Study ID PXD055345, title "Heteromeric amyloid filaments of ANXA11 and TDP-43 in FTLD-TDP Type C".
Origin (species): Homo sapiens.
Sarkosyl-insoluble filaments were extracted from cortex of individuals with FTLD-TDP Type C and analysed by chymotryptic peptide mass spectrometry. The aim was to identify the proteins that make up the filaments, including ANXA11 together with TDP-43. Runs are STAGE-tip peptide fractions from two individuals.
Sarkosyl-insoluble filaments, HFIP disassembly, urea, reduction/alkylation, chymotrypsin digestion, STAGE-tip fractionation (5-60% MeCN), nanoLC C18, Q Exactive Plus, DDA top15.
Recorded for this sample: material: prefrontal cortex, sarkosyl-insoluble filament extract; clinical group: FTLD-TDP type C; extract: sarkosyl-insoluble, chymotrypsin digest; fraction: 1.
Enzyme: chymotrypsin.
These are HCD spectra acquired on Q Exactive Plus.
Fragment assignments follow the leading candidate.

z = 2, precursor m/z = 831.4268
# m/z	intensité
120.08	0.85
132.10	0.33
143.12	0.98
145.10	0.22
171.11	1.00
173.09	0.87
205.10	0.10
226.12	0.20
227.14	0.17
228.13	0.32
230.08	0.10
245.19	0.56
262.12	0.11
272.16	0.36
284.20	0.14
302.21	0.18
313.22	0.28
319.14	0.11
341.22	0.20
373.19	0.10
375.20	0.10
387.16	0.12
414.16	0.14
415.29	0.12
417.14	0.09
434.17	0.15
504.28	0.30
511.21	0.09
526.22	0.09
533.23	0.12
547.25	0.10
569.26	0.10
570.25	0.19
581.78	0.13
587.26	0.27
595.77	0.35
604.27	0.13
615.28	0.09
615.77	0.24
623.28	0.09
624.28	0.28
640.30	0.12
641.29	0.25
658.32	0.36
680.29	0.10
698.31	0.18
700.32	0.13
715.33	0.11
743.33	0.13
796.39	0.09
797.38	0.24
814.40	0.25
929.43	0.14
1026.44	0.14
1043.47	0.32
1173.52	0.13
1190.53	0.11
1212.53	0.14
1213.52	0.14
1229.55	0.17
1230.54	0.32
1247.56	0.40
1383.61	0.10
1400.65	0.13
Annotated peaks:
internal AV 171.11
internal AV-CO 143.12
b2 173.09
imm F 120.08
y2 245.19
b13 1247.56
b3 272.16
b7 658.32
y1 132.10
b13-NH3 1230.54
internal AGV 228.13
b11 1043.47
b7-NH3 641.29
b9 814.40
b9-NH3 797.38
a2 145.10
internal GLGL 341.22
b6-NH3 570.25
b8-NH3 698.31
y3 302.21
b13-H2O 1229.55
internal DNFG 434.17
b11-NH3 1026.44
b10 929.43
y3-H2O 284.20
b15-NH3 1400.65
b12-NH3 1173.52
internal SNNA 387.16
b7-H2O 640.30
y4 415.29
b8 715.33
internal NFG 319.14
internal NF 262.12
internal FGLG 375.20
internal DN 230.08
internal FG 205.10
b9-H2O 796.39
Best hit: TAVSNNAGVDNFGLGLL (near certain, 99%)
Modifications: none
Monoisotopic mass: 1660.8420 Da
Error: -1.8 ppm
Bond coverage: 11 of 16
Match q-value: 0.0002
Species: Homo sapiens